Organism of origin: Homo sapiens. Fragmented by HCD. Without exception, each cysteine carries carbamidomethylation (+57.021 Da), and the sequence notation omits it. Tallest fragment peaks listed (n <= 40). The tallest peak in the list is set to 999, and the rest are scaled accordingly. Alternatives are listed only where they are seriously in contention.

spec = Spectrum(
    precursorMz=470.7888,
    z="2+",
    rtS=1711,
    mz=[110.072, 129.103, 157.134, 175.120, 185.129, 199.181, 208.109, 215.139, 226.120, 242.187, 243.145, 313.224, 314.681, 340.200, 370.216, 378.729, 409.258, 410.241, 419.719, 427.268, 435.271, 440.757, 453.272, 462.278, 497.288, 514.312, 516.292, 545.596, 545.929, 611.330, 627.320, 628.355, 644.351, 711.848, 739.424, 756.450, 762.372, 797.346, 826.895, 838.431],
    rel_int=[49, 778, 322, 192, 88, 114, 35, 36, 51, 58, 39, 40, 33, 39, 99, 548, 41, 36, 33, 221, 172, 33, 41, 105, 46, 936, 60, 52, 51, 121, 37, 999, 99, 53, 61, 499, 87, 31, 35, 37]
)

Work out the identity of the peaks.
157.134 a(2) | 175.120 y(1) | 185.129 b(2) | 242.187 int(LK) | 243.145 int(KN) | 313.224 b(3) | 314.681 y(5)(2+) | 340.200 int(KNP) | 370.216 y(6)-17(2+) | 378.729 y(6)(2+) | 409.258 b(4)-18 | 410.241 b(4)-17 | 427.268 b(4) | 435.271 y(7)(2+) | 462.278 p-17(2+) | 497.288 y(4)-17 | 514.312 y(4) | 611.330 y(5)-17 | 628.355 y(5) | 739.424 y(6)-17 | 756.450 y(6)

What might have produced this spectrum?
- ALKNPNKR (99%)